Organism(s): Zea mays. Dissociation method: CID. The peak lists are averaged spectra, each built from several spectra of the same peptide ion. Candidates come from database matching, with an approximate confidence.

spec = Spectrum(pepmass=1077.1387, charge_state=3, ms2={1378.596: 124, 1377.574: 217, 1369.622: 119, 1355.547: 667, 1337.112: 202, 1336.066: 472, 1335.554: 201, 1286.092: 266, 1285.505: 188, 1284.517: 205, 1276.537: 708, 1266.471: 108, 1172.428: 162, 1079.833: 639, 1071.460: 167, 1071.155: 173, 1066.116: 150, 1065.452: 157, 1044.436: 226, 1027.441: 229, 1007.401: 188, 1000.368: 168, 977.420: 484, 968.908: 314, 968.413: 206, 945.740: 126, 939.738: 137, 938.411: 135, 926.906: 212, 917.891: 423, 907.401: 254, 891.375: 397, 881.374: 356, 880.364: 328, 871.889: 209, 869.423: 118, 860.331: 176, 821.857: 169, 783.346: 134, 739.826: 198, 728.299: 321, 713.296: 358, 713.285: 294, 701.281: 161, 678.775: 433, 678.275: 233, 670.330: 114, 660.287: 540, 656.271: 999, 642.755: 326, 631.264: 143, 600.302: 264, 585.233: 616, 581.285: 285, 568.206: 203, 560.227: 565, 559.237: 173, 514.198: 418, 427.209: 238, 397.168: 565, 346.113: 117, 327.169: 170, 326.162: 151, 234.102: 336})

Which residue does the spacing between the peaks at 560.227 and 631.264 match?
The difference is 71.037, which corresponds to alanine (A), residue mass 71.037.

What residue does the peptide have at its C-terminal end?
That is asparagine (N).

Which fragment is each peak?
y_2 +TN (234.102); y_3 +Y (397.168); y_4 +Y (560.227); y_5 +A (631.264); y_7 +DN (860.331); y_8 +F (1007.401); y_11 +PTA (1276.537); y_12 +T (1377.574); b_3 +ANC(+57.02) (346.113); b_5 +PA (514.198); b_6 +A (585.233); b_7 +A (656.271); b_8 +G (713.296); b_11 +N(+0.98)GD (1000.368); b_14 +GNL (1284.517); b_15 +A (1355.547); b_6-NH3 (568.206); precursor-NH3+++ (1071.460); int PLD (326.162); int PLDT (427.209); b_14 13C (1285.505); y_12 13C (1378.596)

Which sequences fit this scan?
1. ANC(+57.02)PAAAGN(+0.98)GDGNLAPLDTATPTAFDNAYYTN (0.95)